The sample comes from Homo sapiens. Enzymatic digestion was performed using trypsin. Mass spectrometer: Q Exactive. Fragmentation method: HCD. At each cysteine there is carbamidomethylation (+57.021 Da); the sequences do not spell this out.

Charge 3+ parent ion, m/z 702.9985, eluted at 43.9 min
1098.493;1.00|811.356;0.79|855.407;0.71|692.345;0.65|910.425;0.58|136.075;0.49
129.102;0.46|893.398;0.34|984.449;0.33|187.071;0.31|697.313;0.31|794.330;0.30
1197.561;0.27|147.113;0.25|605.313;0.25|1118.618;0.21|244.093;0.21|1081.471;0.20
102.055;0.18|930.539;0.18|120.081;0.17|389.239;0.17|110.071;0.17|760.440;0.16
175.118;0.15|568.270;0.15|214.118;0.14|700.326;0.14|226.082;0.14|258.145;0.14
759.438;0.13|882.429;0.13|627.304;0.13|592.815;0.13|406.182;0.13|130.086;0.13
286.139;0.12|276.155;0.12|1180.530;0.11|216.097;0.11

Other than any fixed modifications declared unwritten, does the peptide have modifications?
Yes, this peptide carries cyclisation to pyroglutamate on the N-terminus.

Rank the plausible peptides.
{"[Gln->pyro-Glu]-QVKDNENVVNEYSSELEK": "99%"}

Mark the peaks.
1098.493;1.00 y9+|811.356;0.79 b7+|855.407;0.71 y7+|692.345;0.65 y6+|910.425;0.58 b8+|136.075;0.49 imm Y
129.102;0.46 y1-H2O+|893.398;0.34 b8-NH3+|984.449;0.33 y8+|187.071;0.31 ?|697.313;0.31 b6+|794.330;0.30 b7-NH3+
1197.561;0.27 y10+|147.113;0.25 y1+|605.313;0.25 y5+|1118.618;0.21 ?|244.093;0.21 internal-NE|1081.471;0.20 y9-NH3+
102.055;0.18 imm E|930.539;0.18 ?|120.081;0.17 ?|389.239;0.17 y3+|110.071;0.17 ?|760.440;0.16 ?
175.118;0.15 ?|568.270;0.15 b5+|214.118;0.14 internal-NV|700.326;0.14 ?|226.082;0.14 internal-NE-H2O|258.145;0.14 y2-H2O+
759.438;0.13 ?|882.429;0.13 a8+|627.304;0.13 ?|592.815;0.13 ?|406.182;0.13 b7++|130.086;0.13 y1-NH3+
286.139;0.12 ?|276.155;0.12 y2+|1180.530;0.11 y10-NH3+|216.097;0.11 internal-NE-CO